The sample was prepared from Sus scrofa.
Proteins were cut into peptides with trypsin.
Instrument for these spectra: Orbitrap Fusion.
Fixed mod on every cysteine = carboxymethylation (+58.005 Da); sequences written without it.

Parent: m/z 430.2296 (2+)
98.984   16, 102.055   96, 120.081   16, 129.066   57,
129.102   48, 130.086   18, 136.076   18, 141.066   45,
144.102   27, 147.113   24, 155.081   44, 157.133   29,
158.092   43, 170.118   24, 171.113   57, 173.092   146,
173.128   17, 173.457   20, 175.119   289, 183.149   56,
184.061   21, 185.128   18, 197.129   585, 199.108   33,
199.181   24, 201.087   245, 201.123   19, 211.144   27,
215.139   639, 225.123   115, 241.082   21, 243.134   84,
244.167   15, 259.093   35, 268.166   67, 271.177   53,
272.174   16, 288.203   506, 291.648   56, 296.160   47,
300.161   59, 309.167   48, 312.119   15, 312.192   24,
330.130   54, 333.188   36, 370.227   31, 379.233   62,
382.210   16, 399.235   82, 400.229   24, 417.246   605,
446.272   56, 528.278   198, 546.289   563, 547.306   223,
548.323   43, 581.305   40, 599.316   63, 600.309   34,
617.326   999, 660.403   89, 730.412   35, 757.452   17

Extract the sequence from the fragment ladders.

Neutral mass 858.445 Da (precursor m/z 430.2296, 2+).

y series, C-terminal end first, starting from the mass of water plus a proton (19.018):
y1 175.119: +156.101 = R
y2 288.203: +113.084 = L/I
y3 417.246: +129.043 = E
y4 546.289: +129.043 = E
y5 617.326: +71.037 = A
y6 730.412: +113.086 = L/I
Last y -> MH+ (whole peptide): 129.04 = E

Answer: the peptide is ELAEELR, with calculated mass 858.445 Da. The masses do not tell L from I, so that choice is not read from the ladders.

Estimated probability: 90%
Runners-up: ELAEEIR 5%
Ions assigned under the best match: 102.06 -> a1, 157.13 -> int LA-CO, 158.09 -> y1-NH3, 173.09 -> int AE-CO, 175.12 -> y1, 185.13 -> int LA, 201.09 -> int AE, 215.14 -> a2, 225.12 -> b2-H2O, 241.08 -> int EE-H2O, 243.13 -> b2, 259.09 -> int EE, 271.18 -> y2-NH3, 288.20 -> y2, 296.16 -> b3-H2O, 300.16 -> y5-H2O²⁺, 309.17 -> y5²⁺, 312.12 -> int AEE-H2O, 330.13 -> int AEE, 399.24 -> y3-H2O, 417.25 -> y3, 528.28 -> y4-H2O, 546.29 -> y4, 599.32 -> y5-H2O, 617.33 -> y5, 730.41 -> y6